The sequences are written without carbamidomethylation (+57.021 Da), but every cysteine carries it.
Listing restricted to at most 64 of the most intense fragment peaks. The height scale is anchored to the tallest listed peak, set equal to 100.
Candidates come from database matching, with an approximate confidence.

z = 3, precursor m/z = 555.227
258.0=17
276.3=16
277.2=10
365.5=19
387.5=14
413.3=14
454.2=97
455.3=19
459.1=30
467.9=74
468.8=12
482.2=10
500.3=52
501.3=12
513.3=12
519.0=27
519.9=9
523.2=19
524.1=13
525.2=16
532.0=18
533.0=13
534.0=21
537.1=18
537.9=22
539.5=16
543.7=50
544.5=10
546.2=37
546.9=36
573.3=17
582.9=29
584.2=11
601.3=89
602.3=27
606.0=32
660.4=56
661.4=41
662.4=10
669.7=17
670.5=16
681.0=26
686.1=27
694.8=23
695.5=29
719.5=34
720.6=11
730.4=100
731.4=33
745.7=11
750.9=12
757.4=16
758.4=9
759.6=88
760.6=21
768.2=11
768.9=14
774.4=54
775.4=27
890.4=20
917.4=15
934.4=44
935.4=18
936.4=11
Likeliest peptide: unassigned
Precursor neutral mass: 1662.659 Da

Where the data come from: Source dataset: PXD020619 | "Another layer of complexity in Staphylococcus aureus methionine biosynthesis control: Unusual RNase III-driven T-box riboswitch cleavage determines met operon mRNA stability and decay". Species of origin: Staphylococcus aureus subsp. aureus str. Newman. Experimental condition: strain: Newman; material: cells; medium: chemically defined medium without methionine; treatment: methionine addition after methionine deprivation; dose: 10 mM methionine; time: 60 min after methionine addition; method: Orbitrap Elite, label-free. enzyme=trypsin. Method used for fragmentation: CID. Expect fragment mass errors of up to 0.5 m/z.